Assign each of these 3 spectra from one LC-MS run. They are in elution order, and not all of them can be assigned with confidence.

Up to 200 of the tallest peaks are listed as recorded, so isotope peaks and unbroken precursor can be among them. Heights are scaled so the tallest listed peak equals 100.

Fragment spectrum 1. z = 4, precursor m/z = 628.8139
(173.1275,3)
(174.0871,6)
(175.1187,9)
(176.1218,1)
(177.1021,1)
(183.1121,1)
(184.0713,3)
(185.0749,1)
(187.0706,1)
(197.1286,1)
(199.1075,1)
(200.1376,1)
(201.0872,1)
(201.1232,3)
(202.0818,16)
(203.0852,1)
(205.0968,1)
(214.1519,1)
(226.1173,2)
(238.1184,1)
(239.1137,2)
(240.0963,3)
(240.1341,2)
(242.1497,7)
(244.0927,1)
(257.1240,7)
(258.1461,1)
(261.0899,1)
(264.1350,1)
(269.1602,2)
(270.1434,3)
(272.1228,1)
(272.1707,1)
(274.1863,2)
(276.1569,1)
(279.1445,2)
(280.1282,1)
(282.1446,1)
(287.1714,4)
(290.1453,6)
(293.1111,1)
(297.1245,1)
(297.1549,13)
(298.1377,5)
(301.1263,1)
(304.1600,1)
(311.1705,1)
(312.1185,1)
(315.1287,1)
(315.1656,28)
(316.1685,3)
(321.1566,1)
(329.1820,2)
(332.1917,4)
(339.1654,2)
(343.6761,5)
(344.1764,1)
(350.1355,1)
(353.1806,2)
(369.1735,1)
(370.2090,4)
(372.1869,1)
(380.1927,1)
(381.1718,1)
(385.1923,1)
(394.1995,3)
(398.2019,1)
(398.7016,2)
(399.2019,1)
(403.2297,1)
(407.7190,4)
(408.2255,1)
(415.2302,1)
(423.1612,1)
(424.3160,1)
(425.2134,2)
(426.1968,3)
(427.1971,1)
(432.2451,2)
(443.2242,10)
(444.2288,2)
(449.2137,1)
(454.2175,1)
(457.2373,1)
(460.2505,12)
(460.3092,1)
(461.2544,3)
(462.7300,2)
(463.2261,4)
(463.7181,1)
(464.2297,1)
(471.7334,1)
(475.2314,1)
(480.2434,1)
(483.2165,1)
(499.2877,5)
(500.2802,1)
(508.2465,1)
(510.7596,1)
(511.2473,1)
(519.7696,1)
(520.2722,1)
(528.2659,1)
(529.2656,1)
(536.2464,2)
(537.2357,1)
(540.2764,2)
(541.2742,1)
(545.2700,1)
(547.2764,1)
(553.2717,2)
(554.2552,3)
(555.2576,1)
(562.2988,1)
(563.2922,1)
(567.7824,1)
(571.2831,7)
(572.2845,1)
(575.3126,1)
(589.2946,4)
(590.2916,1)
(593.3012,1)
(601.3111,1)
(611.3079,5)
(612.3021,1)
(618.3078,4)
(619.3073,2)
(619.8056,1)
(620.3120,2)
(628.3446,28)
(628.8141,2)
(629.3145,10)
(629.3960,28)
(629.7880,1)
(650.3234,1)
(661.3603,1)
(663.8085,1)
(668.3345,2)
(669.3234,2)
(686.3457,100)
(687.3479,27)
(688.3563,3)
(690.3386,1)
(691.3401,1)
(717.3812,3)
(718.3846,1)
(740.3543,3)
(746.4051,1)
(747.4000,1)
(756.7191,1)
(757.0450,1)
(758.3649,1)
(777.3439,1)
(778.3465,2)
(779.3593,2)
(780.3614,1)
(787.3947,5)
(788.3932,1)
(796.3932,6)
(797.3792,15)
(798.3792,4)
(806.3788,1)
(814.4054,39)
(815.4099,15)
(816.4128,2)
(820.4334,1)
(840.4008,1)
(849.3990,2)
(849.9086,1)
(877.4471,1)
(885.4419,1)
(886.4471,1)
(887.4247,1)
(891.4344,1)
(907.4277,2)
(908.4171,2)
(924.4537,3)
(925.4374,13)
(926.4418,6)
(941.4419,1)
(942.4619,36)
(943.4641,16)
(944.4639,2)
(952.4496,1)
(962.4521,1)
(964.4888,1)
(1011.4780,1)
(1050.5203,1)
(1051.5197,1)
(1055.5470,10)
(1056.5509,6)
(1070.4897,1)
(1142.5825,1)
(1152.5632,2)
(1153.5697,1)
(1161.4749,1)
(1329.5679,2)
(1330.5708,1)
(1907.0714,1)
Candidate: no confident match
Measured neutral mass: 2511.226 Da

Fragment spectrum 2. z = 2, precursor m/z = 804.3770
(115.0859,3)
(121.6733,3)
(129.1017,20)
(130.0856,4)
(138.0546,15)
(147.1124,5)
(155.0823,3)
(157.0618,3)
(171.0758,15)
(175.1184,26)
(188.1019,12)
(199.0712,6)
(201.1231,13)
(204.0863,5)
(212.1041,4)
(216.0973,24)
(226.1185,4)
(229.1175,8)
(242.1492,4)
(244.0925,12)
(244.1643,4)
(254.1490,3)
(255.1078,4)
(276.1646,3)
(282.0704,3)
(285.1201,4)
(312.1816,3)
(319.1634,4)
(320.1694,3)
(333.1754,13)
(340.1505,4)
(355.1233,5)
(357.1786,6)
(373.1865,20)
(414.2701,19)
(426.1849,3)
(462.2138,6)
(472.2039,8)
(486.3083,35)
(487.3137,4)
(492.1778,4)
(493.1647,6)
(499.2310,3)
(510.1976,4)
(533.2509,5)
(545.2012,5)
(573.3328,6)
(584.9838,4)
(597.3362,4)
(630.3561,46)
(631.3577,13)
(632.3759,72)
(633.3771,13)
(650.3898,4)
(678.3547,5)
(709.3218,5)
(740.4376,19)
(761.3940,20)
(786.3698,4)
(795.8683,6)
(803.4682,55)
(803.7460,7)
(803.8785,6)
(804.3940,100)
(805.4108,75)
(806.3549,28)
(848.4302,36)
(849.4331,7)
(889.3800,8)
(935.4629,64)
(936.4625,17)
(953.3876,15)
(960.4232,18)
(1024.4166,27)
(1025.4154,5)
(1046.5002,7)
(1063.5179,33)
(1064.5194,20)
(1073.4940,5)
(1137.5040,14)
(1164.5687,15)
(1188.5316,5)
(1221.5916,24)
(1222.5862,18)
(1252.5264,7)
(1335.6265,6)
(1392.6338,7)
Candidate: NTGNGTQSSMGSPLTR
Certainty: 99%
Alternatives: none close
Explained intensity: 38%
From protein: CLIP-associating protein 2 (Clasp2, Q8BRT1)
Measured neutral mass: 1606.739 Da
Peak labels: [(175.1184, "y1 +R"), (276.1646, "y2 +T"), (486.3083, "y4 +PL"), (573.3328, "y5 +S"), (630.3561, "y6 +G"), (761.3940, "y7 +M"), (848.4302, "y8 +S"), (935.4629, "y9 +S"), (1063.5179, "y10 +Q"), (1164.5687, "y11 +T"), (1221.5916, "y12 +G"), (1335.6265, "y13 +N"), (1392.6338, "y14 +G"), (216.0973, "b2 +NT"), (1046.5002, "y10-NH3"), (199.0712, "b2-NH3"), (255.1078, "b3-H2O"), (188.1019, "a2"), (795.8683, "precursor-NH3^2+"), (487.3137, "y4 iso1"), (631.3577, "y6 iso1"), (849.4331, "y8 iso1"), (936.4625, "y9 iso1"), (1064.5194, "y10 iso1"), (1222.5862, "y12 iso1")]

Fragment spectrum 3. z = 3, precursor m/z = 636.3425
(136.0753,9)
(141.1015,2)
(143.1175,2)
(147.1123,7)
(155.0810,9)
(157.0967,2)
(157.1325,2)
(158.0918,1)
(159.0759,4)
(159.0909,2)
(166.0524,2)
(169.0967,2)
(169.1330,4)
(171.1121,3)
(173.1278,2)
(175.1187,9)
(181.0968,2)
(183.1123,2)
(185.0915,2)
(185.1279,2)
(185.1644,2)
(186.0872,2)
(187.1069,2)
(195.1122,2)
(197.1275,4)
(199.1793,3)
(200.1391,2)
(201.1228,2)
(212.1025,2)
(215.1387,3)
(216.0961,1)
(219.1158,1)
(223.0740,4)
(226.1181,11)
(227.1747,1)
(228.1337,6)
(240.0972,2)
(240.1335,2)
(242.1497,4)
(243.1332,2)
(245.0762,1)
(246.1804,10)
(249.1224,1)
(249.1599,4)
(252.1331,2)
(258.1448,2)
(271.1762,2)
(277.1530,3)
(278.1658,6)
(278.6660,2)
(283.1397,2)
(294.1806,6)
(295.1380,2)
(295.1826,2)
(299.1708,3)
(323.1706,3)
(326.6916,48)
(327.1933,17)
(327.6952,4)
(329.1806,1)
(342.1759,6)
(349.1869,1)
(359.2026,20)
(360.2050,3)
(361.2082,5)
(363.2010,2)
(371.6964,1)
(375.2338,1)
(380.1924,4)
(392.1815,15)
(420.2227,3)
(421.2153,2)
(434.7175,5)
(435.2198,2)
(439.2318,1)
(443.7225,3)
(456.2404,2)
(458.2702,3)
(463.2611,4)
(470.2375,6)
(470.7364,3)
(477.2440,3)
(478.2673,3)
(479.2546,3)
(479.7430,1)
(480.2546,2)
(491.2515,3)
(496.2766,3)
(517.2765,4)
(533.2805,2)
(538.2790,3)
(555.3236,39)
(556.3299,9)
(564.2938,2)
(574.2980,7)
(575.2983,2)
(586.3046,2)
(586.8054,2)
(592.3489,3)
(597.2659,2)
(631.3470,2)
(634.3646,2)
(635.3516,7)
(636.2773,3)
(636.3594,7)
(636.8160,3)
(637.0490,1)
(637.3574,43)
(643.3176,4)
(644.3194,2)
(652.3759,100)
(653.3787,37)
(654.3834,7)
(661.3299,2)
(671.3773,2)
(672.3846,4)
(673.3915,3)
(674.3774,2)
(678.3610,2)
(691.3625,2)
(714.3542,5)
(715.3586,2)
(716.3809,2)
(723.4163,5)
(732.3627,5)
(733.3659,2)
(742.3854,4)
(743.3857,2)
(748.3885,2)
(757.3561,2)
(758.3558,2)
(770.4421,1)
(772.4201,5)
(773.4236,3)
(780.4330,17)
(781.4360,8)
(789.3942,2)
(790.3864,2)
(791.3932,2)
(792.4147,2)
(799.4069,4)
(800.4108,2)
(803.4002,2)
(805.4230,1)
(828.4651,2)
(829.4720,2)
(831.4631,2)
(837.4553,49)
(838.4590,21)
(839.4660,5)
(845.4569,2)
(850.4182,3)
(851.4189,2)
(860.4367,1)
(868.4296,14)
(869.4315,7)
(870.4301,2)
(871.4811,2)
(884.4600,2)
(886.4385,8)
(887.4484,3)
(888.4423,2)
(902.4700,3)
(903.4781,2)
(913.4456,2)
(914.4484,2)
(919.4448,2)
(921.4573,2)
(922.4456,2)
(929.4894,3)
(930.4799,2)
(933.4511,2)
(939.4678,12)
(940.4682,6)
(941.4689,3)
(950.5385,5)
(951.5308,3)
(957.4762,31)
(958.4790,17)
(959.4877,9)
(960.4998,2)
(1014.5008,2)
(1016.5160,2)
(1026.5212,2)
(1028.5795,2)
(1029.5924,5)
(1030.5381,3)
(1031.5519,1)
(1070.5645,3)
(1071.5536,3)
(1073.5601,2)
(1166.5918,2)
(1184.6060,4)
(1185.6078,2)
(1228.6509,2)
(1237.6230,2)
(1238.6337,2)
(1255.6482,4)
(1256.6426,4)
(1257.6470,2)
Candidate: GPAPGPPPAGSALGGAPPVPSR
Certainty: 90%
Alternatives: none close
Explained intensity: 66%
Measured neutral mass: 1906.006 Da
Peak labels: [(175.1187, "y1 +R"), (359.2026, "y3 +PS"), (458.2702, "y4 +V"), (555.3236, "y5 +P"), (278.1658, "y5^2+"), (652.3759, "y6 +P"), (326.6916, "y6^2+"), (723.4163, "y7 +A"), (780.4330, "y8 +G"), (837.4553, "y9 +G"), (950.5385, "y10 +L"), (155.0810, "b2 +GP"), (226.1181, "b3 +A"), (323.1706, "b4 +P"), (380.1924, "b5 +G"), (477.2440, "b6 +P"), (574.2980, "b7 +P"), (742.3854, "b9 +PA"), (799.4069, "b10 +G"), (886.4385, "b11 +S"), (957.4762, "b12 +A"), (1070.5645, "b13 +L"), (1184.6060, "b15 +GG"), (1255.6482, "b16 +A"), (158.0918, "y1-NH3"), (342.1759, "y3-NH3"), (634.3646, "y6-H2O"), (868.4296, "b11-H2O"), (939.4678, "b12-H2O"), (1166.5918, "b15-H2O"), (1237.6230, "b16-H2O"), (141.1015, "int PA-CO"), (143.1175, "int LG-CO"), (157.0967, "int PS-CO"), (157.1325, "int AL-CO"), (159.0759, "int SA"), (169.0967, "int PA"), (169.1330, "int PV-CO"), (171.1121, "int LG"), (185.0915, "int PS"), (185.1279, "int AL"), (186.0872, "int GGA"), (195.1122, "int PP"), (197.1275, "int PV"), (216.0961, "int AGS"), (228.1337, "int LGG"), (242.1497, "int ALG"), (252.1331, "int PGP"), (283.1397, "int GGAP"), (294.1806, "int PPV"), (299.1708, "int ALGG"), (329.1806, "int GSAL"), (349.1869, "int PGPP"), (363.2010, "int PPPA"), (420.2227, "int PAPGP"), (478.2673, "int PPVPS"), (517.2765, "int PAPGPP"), (278.6660, "y5^2+ iso1"), (295.1826, "int PPV iso1"), (327.1933, "y6^2+ iso1"), (327.6952, "y6^2+ iso2"), (360.2050, "y3 iso1"), (556.3299, "y5 iso1"), (575.2983, "b7 iso1"), (653.3787, "y6 iso1"), (654.3834, "y6 iso2"), (743.3857, "b9 iso1"), (781.4360, "y8 iso1"), (800.4108, "b10 iso1"), (838.4590, "y9 iso1"), (839.4660, "y9 iso2"), (869.4315, "b11-H2O iso1"), (870.4301, "b11-H2O iso2"), (887.4484, "b11 iso1"), (940.4682, "b12-H2O iso1"), (941.4689, "b12-H2O iso2"), (958.4790, "b12 iso1"), (959.4877, "b12 iso2"), (1185.6078, "b15 iso1"), (1238.6337, "b16-H2O iso1"), (1256.6426, "b16 iso1"), (1257.6470, "b16 iso2")]

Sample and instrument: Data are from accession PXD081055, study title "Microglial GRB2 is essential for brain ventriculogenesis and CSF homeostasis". In terms of species, the sample is from Mus musculus. Sample details: material: whole brain; genotype: wild type (Grb2 fl/fl control). Digestion was done with trypsin. Acquired on Q Exactive Plus with HCD.